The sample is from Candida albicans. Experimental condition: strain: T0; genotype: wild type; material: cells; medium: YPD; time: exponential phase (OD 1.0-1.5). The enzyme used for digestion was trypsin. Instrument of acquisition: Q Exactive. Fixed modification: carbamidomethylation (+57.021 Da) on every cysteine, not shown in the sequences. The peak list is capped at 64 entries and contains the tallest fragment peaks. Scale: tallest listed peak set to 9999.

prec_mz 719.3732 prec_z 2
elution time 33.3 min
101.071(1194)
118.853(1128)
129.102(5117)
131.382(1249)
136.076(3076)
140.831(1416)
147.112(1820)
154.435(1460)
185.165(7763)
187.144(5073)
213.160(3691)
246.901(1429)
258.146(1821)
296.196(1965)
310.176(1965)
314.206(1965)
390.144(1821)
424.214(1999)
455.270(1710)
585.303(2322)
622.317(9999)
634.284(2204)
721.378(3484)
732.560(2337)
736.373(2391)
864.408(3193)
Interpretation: IVTIM[+15.9949]QNPTNYK
Probability: 99%
Elemental formula: C63H104N16O20S
Calculated mass: 1436.7334 Da
Explained intensity: 65%
Backbone bonds with an ion: 8 of 11
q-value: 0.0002
Species: Candida albicans
Order taken from the database: I1-V2, I4-M5, P8-T9
Fragment matches: 101.07 = Imm-Q, 129.10 = y1-H2O+, 136.08 = Imm-Y, 147.11 = y1+, 185.17 = a2+, 213.16 = b2+, 296.20 = b3-H2O+, 310.18 = y2+, 314.21 = b3+, 390.14 = internal-M[+15.9949]QN, 424.21 = y3+, 622.32 = y5+, 736.37 = y6+, 864.41 = y7+